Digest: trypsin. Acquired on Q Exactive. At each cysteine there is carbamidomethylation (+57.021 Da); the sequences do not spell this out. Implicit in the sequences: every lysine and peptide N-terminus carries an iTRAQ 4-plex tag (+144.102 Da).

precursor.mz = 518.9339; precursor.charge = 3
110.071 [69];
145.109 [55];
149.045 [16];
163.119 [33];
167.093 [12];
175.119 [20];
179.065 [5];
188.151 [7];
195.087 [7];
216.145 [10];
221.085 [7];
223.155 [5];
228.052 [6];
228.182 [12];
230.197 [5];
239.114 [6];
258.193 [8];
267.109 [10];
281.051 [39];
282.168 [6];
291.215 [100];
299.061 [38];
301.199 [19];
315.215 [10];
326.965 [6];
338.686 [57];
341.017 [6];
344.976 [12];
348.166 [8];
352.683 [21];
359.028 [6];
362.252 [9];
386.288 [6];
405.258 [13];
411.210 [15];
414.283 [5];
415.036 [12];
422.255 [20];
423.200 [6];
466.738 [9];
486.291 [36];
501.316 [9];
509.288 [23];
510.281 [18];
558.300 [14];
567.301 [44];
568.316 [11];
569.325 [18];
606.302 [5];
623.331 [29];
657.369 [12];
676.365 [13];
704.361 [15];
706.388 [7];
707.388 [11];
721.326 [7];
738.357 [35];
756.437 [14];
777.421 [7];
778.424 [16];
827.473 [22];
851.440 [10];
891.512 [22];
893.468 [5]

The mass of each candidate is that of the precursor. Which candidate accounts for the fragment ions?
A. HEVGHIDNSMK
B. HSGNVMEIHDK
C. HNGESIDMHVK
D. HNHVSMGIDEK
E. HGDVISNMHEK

Choose A, HEVGHIDNSMK.

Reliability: 99%
Fragment ions: 110.071 is imm(H) | 145.109 is whole tag | 282.168 is b1 | 291.215 is y1 | 352.683 is b5++ | 411.210 is b2 | 422.255 is y2 | 423.200 is EVGH internal | 466.738 is b7++ | 509.288 is y3 | 510.281 is b3 | 567.301 is b4 | 606.302 is y4-NH3 | 623.331 is y4 | 676.365 is a5 | 704.361 is b5 | 721.326 is y5-NH3 | 738.357 is y5 | 851.440 is y6